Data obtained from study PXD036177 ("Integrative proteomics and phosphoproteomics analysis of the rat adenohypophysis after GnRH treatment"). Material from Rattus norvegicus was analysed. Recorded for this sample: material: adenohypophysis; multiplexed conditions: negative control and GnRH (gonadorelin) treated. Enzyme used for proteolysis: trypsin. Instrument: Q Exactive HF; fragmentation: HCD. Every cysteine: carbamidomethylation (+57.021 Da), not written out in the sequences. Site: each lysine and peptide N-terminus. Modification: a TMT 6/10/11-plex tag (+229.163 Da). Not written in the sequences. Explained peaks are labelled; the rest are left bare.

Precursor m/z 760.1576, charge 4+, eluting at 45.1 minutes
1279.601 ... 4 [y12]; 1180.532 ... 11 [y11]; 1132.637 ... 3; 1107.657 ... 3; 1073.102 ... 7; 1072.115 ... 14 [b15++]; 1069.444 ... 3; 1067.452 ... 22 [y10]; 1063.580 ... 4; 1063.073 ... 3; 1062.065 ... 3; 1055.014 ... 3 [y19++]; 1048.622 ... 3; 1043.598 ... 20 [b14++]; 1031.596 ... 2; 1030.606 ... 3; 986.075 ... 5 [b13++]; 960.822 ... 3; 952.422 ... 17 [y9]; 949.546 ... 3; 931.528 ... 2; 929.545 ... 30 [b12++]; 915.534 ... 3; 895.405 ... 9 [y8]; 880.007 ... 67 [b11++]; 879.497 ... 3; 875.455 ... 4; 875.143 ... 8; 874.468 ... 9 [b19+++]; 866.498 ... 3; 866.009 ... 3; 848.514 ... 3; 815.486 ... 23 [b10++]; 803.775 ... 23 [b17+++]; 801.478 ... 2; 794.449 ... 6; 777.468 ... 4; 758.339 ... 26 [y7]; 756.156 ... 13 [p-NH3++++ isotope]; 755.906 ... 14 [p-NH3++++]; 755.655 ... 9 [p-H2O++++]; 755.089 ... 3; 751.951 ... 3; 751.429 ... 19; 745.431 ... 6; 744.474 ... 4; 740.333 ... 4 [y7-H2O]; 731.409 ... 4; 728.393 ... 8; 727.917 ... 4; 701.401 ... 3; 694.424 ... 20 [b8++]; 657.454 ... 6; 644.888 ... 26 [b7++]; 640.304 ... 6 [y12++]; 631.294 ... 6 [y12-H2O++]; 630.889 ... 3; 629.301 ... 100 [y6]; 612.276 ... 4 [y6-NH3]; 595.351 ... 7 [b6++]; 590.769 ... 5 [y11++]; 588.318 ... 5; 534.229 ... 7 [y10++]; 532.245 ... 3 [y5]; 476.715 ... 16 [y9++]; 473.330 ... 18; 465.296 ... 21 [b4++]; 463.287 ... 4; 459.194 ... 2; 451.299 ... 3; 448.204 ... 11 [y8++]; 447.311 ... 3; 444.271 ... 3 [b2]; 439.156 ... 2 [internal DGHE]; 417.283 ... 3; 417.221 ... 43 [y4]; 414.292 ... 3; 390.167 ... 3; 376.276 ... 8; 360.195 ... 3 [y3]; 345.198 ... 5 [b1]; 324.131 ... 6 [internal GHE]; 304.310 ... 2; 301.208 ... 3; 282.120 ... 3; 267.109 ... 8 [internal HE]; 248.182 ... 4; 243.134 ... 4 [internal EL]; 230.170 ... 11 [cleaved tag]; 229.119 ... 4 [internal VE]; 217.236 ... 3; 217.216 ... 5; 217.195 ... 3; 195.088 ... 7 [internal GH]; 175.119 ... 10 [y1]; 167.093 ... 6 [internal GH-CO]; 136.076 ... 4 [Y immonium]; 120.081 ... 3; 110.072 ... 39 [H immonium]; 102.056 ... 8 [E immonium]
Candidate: DVQKPYVVELEVLDGHEPDGGQR
Confidence: 99%
Formula: C128[13C]8H215N33[15N]2O43
Calculated monoisotopic mass: 3036.5922 Da
Explained intensity: 76%
Bonds covered: 18 of 22
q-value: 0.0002
From protein: Acyl-coenzyme A thioesterase 2, mitochondrial (Acot2, O55171)
Residues: 138-160
Organism: Rattus norvegicus
Probably co-isolated: AISYLATVPK/2 at m/z 760.98, with y1 376.276, b2 414.292, y2 473.330, b5 777.468, b6 848.514, b8 1048.622, y8 1107.657